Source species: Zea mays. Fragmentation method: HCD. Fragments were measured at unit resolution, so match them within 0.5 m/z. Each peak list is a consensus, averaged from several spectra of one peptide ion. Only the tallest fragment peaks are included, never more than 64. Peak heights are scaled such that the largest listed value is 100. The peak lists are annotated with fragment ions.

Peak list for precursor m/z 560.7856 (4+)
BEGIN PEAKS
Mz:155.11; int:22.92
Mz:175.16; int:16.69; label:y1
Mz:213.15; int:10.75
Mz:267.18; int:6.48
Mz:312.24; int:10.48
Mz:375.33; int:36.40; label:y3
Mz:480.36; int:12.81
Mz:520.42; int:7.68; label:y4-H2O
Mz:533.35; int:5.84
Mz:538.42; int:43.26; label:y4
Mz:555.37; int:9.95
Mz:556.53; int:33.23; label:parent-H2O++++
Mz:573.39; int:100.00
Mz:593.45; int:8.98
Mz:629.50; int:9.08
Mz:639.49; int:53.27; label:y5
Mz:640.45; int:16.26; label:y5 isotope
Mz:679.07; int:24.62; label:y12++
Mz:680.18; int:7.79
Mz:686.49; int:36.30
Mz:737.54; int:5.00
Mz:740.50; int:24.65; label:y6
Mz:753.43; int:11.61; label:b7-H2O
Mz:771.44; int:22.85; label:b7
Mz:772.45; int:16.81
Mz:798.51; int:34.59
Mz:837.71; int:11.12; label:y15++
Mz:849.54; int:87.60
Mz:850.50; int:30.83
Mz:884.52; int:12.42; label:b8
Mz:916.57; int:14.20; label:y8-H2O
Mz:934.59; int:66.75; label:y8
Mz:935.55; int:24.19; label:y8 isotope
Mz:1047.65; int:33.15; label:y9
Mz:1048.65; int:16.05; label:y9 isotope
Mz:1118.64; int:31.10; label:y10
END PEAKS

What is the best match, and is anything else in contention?
HQAETFGLTHALHGTTYLSR (firm)

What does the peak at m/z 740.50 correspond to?
The peak at m/z 740.50 is assigned to y6, which represents the last 6 residues (TTYLSR), charge 1+.

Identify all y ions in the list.
y1, y3, y4, y5, y6, y8, y9, y10, y12 and y15.

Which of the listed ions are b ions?
b7 and b8.